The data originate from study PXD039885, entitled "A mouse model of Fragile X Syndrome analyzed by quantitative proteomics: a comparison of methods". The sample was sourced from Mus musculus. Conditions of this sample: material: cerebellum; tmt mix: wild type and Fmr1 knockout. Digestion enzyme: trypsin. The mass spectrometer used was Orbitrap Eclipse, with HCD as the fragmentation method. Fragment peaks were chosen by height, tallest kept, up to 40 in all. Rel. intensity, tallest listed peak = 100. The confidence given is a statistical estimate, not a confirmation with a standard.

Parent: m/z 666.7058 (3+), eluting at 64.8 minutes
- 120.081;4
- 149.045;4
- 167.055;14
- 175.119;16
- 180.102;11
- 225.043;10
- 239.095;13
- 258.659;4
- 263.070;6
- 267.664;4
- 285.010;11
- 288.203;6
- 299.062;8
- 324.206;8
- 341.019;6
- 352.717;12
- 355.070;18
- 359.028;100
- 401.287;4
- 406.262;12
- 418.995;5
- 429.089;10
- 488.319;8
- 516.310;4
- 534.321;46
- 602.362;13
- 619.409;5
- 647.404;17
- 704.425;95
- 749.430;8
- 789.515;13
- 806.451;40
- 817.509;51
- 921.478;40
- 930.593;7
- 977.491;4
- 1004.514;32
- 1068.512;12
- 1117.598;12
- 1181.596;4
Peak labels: 175.119 y1 +R, 288.203 y2 +L, 401.287 y3 +L, 488.319 y4 +S, 602.362 y5 +N, 749.430 y6 +F, 806.451 y7 +G, 921.478 y8 +D, 1068.512 y9 +M[+15.9949], 1181.596 y10 +L, 406.262 b1 +[+304.2071]-T, 534.321 b2 +Q, 647.404 b3 +L, 704.425 b4 +G, 817.509 b5 +L, 930.593 b6 +L, 1004.514 y9-CH4SO, 1117.598 y10-CH4SO, 516.310 b2-H2O, 619.409 a3, 789.515 a5, 263.070 internal-M[+15.9949]D, 120.081 imm. F
Call: [+304.2071]-TQLGLLM[+15.9949]DGFNSLLR
Confidence: almost certain
Lower-ranked matches: none found
Monoisotopic mass: 1997.0940 Da; Share of listed intensity explained: 65%; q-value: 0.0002; From protein: Phosphatidylinositol-3-phosphatase SAC1 (Sacm1l, Q9EP69); Protein positions: 466-480; Protein's organism: Mus musculus; Measured neutral mass: 1997.096 Da